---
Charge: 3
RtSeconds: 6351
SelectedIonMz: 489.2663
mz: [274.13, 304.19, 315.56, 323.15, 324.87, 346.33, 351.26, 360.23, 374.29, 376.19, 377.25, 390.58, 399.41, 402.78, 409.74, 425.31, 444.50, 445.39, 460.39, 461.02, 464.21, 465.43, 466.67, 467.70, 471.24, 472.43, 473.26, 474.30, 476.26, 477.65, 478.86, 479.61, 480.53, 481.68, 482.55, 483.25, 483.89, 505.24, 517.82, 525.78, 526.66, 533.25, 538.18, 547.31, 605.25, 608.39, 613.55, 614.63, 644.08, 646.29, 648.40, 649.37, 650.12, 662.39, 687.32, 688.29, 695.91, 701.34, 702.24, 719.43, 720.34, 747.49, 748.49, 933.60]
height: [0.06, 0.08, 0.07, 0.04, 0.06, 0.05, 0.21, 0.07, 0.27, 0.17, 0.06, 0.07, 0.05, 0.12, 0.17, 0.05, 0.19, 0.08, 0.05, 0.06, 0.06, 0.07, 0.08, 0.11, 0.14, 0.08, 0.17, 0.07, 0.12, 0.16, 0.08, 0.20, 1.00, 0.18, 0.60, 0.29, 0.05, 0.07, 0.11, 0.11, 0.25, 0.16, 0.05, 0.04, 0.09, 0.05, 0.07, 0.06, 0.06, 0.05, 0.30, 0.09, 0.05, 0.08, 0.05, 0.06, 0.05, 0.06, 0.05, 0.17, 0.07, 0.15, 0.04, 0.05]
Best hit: (+229.16)-AFSLVGETQER (99%)
PTMs: a TMT 6/10/11-plex tag on the N-terminus | Formula: C61[13C]4H105N16[15N]O21 | Calculated monoisotopic mass: 1464.7775 Da | Bonds covered: 6 of 10 | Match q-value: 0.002 | Protein match: PH and SEC7 domain-containing protein 3 (PSD3, Q9NYI0) | Position in protein: 642-652 | Taxon: Homo sapiens
Peaks accounted for:
m/z 304.19: y2
m/z 533.25: y4
m/z 662.39: y5
m/z 719.43: y6
m/z 360.23: y6^2
m/z 409.74: y7^2
m/z 648.40: b4
m/z 747.49: b5
m/z 374.29: b5^2
m/z 402.78: b6^2
m/z 933.60: b7
m/z 467.70: b7^2
m/z 517.82: b8^2
m/z 351.26: y6-H2O^2
m/z 483.25: precursor-H2O^3
m/z 649.37: b4+i
m/z 720.34: y6+i
m/z 748.49: b5+i

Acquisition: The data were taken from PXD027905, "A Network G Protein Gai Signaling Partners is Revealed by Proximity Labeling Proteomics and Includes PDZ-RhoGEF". The analysed material came from Homo sapiens. The study used BioID2 proximity labeling in intact cells to find proteins that selectively interact with the GTP-bound (active) form of Gαi1. Biotinylated proteins from cells expressing BioID2-tagged Gαi1 constructs, including a constitutively active mutant, were compared by TMT 10-plex quantitative proteomics. All conditions are multiplexed in one pooled, fractionated sample. Digestion enzyme: trypsin. Run on Orbitrap Fusion, fragmented with CID. Fragments were measured at unit resolution, so match them within 0.5 m/z.